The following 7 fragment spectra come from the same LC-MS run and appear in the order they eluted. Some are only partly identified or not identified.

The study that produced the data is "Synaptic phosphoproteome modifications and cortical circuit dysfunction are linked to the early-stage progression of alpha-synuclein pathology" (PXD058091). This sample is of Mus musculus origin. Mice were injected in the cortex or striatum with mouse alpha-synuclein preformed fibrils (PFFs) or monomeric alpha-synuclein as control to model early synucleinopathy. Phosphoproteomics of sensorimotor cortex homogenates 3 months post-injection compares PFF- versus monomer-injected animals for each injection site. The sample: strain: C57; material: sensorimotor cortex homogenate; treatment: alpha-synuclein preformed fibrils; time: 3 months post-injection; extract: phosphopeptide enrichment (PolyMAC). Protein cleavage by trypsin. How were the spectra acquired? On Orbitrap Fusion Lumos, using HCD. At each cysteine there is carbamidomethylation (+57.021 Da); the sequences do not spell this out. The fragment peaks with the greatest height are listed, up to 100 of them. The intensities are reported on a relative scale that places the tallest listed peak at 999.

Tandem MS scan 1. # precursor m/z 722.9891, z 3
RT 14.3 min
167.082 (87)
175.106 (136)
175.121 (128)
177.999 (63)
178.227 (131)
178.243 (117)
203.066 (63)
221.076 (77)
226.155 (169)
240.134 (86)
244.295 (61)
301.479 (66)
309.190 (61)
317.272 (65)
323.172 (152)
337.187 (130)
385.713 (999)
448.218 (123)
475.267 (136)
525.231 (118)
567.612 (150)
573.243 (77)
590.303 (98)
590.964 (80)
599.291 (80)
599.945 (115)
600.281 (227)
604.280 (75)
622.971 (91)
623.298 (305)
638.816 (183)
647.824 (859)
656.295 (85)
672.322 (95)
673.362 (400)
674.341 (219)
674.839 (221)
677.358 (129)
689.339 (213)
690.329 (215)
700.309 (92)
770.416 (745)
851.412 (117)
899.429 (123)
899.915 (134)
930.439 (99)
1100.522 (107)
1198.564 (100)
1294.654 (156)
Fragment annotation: 175.121 y1+ +R, 448.218 y4+ +SGE, 673.362 y6+ +PK, 337.187 y6++, 770.416 y7+ +P, 385.713 y7++, 1100.522 y11+, 599.291 y12++ +P, 1294.654 y13+ +P, 647.824 y13++, 638.816 y13-H2O++, 689.339 y14-H3PO4++, 175.106 a2+, 690.329 prec-H3PO4+++, 226.155 internal-PK, 525.231 internal-PPGSGE
Call: TTPS(+79.97)PKT(+79.97)PPGSGEPPKSGER
P(correct): 30%
Alternatives: TT(+79.97)PSPKT(+79.97)PPGSGEPPKSGER [25%]; TT(+79.97)PS(+79.97)PKTPPGSGEPPKSGER [15%]; T(+79.97)TPSPKT(+79.97)PPGSGEPPKSGER [5%]; anything else [25%]
The doubt is over which residue is modified.

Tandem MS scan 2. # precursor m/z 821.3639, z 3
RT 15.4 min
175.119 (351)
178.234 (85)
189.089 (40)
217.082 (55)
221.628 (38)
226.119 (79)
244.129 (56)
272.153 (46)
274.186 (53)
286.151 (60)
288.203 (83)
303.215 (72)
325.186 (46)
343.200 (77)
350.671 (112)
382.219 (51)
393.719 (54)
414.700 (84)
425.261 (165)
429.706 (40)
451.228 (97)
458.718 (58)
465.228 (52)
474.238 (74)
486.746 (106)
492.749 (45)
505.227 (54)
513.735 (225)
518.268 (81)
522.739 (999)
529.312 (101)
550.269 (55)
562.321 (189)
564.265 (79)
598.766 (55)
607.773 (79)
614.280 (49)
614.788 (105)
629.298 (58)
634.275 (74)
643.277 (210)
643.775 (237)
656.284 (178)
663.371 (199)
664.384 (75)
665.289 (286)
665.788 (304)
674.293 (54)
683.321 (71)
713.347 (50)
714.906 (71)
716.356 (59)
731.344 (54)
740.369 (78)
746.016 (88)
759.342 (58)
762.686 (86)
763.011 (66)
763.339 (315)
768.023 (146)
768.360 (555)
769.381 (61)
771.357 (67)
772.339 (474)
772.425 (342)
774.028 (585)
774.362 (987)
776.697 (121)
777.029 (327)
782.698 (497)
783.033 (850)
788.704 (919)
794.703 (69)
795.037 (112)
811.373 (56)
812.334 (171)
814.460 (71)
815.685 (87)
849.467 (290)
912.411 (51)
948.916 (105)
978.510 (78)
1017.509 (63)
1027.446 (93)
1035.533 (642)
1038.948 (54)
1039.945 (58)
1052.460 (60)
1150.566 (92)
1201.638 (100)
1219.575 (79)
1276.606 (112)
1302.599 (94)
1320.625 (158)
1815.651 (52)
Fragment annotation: 175.119 y1+ +R, 288.203 y2+ +I, 425.261 y3+ +H, 562.321 y4+ +H, 663.371 y5+ +T, 849.467 y7+ +SV, 978.510 y8+ +E, 1035.533 y9+ +G, 518.268 y9++, 1150.566 y10+ +D, 286.151 b2+ +ER, 221.628 b3++ +R, 350.671 b5++ +EE, 414.700 b6++ +Q, 465.228 b7++ +T, 522.739 b8++ +D, 1219.575 y11-H3PO4+, 1320.625 y12-H3PO4+, 811.373 b6-NH3+, 912.411 b7-NH3+, 1027.446 b8-NH3+, 513.735 b8-H2O++, 607.773 b10-H3PO4++, 665.289 b11-H3PO4++, 1038.948 b18-H3PO4++, 788.704 prec-H3PO4+++, 815.685 prec-NH3+++, 665.788 b11-H3PO4++ iso1
Call: ERREEQTDTS(+79.97)DGESVTHHIR
P(correct): 65%
Alternatives: ERREEQTDT(+79.97)SDGESVTHHIR [30%]
The doubt is over which residue is modified.
Taxon: Mus musculus

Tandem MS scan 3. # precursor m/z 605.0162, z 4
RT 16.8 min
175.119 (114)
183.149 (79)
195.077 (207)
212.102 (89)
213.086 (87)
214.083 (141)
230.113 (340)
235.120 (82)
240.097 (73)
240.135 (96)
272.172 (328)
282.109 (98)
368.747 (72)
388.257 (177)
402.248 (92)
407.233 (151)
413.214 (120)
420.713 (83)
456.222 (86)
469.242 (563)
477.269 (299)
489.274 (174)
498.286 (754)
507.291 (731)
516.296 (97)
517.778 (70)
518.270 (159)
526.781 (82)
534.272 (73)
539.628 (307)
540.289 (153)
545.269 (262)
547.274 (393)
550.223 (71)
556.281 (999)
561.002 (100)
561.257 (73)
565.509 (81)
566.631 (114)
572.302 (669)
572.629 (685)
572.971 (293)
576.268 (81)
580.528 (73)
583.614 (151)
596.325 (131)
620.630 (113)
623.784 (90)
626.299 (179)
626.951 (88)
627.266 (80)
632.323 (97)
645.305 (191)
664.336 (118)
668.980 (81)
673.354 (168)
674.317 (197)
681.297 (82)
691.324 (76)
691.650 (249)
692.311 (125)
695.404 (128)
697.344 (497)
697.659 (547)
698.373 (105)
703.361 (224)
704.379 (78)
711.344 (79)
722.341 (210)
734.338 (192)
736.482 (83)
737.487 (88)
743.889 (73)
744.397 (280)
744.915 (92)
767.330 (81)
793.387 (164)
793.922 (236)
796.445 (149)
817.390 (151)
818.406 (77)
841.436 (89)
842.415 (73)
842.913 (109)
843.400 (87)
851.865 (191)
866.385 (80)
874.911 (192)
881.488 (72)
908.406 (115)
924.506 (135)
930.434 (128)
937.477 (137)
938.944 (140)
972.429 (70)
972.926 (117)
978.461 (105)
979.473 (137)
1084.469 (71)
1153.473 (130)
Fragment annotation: 388.257 y3+ +LQK, 632.323 y5+ +ED, 703.361 y6+ +A, 420.713 y7++ +H, 937.477 y8+ +P, 469.242 y8++, 817.390 y14++, 545.269 y14+++, 874.911 y15++ +D, 583.614 y15+++, 938.944 y16++ +Q, 626.299 y16+++, 645.305 y17+++ +G, 674.317 y18+++ +S, 230.113 b2+ +TQ, 866.385 y15-NH3++, 930.434 y16-NH3++, 212.102 b2-H2O+, 213.086 b2-NH3+, 580.528 prec-H3PO4++++
Call: TQS(+79.97)SGQDGRPQEEPHAEDLQK
P(correct): 55%
Alternatives: TQSS(+79.97)GQDGRPQEEPHAEDLQK [40%]
The doubt is over which residue is modified.
Taxon: Mus musculus

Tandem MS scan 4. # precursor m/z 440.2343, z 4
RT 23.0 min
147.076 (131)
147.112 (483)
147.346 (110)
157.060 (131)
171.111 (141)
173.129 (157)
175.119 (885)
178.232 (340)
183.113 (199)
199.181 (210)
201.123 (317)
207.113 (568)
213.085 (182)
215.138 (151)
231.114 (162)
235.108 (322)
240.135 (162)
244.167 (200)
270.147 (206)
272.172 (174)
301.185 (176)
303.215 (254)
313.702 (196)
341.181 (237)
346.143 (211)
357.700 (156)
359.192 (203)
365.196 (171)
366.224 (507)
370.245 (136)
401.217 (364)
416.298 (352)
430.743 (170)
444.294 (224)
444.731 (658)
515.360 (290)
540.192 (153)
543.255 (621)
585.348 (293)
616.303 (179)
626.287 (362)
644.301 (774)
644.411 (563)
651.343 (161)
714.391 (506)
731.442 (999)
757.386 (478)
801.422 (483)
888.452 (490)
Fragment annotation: 147.112 y1+ +K, 301.185 y3+ +PG, 585.348 y5+ +QR, 714.391 y6+ +E, 357.700 y6++, 801.422 y7+ +S, 401.217 y7++, 888.452 y8+ +S, 444.731 y8++, 543.255 b5+, 644.301 b6+ +T, 757.386 b7+ +L, 157.060 b2-H2O+, 626.287 b6-H2O+, 147.076 a2+, 616.303 a6+
Call: SSRPDTLLSSEQRPGK
P(correct): 99%
Alternatives: nothing close
Modified residues: none
Matched intensity: 40%
Bonds covered: 9 of 15
Taxon: Mus musculus
Order not shown by the fragments: S1-D5, Q12-R13, P14-G15

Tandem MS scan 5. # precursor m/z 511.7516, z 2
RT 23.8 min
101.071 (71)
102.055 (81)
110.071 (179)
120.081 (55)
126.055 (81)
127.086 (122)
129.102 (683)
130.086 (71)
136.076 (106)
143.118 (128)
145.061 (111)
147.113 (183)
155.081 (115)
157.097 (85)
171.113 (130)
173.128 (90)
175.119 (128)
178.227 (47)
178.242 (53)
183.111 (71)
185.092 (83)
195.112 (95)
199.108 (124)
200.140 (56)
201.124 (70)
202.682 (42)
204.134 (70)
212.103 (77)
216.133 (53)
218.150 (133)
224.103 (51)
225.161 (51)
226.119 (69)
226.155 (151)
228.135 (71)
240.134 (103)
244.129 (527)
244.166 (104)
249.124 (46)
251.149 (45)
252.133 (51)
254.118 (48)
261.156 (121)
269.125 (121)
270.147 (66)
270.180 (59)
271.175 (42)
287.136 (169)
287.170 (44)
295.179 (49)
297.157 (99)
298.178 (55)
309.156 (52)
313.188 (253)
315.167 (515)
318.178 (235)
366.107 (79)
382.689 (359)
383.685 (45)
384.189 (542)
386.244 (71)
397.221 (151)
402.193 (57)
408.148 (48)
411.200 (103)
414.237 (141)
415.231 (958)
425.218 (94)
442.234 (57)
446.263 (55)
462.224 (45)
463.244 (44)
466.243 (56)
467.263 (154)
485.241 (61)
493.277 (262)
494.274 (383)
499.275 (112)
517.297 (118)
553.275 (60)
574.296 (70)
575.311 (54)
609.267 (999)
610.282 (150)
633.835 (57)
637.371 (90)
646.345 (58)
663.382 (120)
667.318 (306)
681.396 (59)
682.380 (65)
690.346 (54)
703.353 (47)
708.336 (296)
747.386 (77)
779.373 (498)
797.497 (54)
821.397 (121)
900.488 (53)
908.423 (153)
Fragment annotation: 147.113 y1+ +K, 244.166 y2+ +P, 609.267 y5+ +PTS(+79.97), 708.336 y6+ +V, 779.373 y7+ +A, 145.061 b2+ +SG, 244.129 b3+ +V, 315.167 b4+ +A, 414.237 b5+ +V, 129.102 y1-H2O+, 130.086 y1-NH3+, 226.155 y2-H2O+, 313.188 y3-H3PO4+, 681.396 y7-H3PO4+, 226.119 b3-H2O+, 297.157 b4-H2O+, 493.277 b6-H2O+, 216.133 a3+, 287.170 a4+, 386.244 a5+, 228.135 internal-GVA, 270.180 internal-VAV, 298.178 internal-VPT, 366.107 internal-PTS(+79.97)
Call: SGVAVPTS(+79.97)PK
P(correct): 98%
Alternatives: nothing close
Modified residues: phosphorylation on S8
Matched intensity: 39%
Bonds covered: 6 of 9
Taxon: Mus musculus
Order not shown by the fragments: S1-G2, P6-S8

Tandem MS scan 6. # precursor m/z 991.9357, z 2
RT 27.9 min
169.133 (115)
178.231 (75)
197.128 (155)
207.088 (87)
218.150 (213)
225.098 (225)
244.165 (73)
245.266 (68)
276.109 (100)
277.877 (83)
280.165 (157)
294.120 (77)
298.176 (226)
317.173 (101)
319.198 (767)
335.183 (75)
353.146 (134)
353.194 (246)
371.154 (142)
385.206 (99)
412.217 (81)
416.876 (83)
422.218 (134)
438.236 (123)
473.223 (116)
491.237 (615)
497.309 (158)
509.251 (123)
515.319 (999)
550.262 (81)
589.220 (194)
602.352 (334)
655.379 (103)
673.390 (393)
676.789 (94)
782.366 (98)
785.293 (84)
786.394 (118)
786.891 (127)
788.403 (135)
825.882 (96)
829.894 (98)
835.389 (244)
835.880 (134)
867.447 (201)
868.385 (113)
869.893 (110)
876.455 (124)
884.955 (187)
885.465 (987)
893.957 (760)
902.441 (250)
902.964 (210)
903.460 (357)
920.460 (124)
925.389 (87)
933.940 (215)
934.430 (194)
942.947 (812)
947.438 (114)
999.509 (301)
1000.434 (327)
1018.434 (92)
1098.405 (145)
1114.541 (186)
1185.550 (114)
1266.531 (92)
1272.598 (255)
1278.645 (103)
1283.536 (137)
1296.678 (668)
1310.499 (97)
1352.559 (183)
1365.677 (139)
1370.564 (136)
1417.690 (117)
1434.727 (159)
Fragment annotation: 218.150 y2+ +AK, 319.198 y3+ +T, 515.319 y5+ +PV, 602.352 y6+ +S, 673.390 y7+ +A, 885.465 y9+ +PD, 999.509 y10+ +N, 1296.678 y13+ +PSL, 353.194 b3+ +KSH, 1098.405 b9+, 1310.499 b11+ +PD, 497.309 y5-H2O+, 655.379 y7-H2O+, 867.447 y9-H2O+, 835.389 y16-H3PO4++, 335.183 b3-H2O+, 422.218 b4-H3PO4+, 589.220 b5-H3PO4+, 1000.434 b9-H3PO4+, 1283.536 b12-H3PO4+, 1370.564 b13-H3PO4+, 869.893 b17-H3PO4++, 942.947 prec-H3PO4++, 169.133 internal-PV-CO, 197.128 internal-PV, 207.088 internal-SH-H2O, 225.098 internal-SH, 280.165 internal-PSL-H2O, 298.176 internal-PSL, 371.154 internal-PDAS, 385.206 internal-SPVT, 412.217 internal-PSLN
Call: KSHS(+79.97)S(+79.97)PSLNPDASPVTAK
P(correct): 80%
Alternatives: KS(+79.97)HSS(+79.97)PSLNPDASPVTAK [5%]; KSHSS(+79.97)PS(+79.97)LNPDASPVTAK [5%]
The doubt is over which residue is modified.
Taxon: Mus musculus

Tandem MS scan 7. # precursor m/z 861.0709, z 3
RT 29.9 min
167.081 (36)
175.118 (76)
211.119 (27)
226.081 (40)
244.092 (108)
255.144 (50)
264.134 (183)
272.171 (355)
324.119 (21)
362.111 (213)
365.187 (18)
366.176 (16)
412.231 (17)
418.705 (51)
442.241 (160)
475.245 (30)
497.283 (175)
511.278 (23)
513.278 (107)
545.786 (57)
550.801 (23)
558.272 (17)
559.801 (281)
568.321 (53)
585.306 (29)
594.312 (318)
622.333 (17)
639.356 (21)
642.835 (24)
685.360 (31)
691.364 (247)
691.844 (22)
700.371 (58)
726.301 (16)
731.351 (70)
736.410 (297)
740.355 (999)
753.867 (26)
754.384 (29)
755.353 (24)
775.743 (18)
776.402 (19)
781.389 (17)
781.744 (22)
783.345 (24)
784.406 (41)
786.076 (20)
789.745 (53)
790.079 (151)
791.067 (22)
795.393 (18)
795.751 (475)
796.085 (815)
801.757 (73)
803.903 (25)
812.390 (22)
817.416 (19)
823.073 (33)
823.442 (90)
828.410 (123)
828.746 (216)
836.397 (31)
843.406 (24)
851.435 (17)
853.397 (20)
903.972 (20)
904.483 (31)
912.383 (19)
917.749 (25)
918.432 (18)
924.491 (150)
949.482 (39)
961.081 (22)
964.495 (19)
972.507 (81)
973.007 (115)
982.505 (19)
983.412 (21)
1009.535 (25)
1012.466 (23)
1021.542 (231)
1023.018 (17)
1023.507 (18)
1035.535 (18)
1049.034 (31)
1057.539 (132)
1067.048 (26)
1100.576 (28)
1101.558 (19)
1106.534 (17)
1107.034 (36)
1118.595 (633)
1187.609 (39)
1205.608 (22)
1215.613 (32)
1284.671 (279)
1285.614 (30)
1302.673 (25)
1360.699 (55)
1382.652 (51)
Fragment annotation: 175.118 y1+ +R, 272.171 y2+ +P, 783.345 y7+, 442.241 b4+, 836.397 b8+, 418.705 b8++, 949.482 b9+ +I, 475.245 b9++, 255.144 y2-NH3+, 412.231 y4-H3PO4+, 685.360 y7-H3PO4+, 513.278 y10-H3PO4++, 211.119 b2-NH3+, 1360.699 b13-H3PO4+, 1023.018 b20-H3PO4++, 1106.534 b21-H3PO4++, 828.410 prec-H3PO4+++, 828.746 prec-H3PO4+++ iso1, 1107.034 b21-H3PO4++ iso1
Call: ARVDHGAEIITQS(+79.97)PSRSSVAS(+79.97)PR
P(correct): 70%
Alternatives: ARVDHGAEIIT(+79.97)QSPSRSSVAS(+79.97)PR [15%]; anything else [15%]
The doubt is over which residue is modified.
Taxon: Mus musculus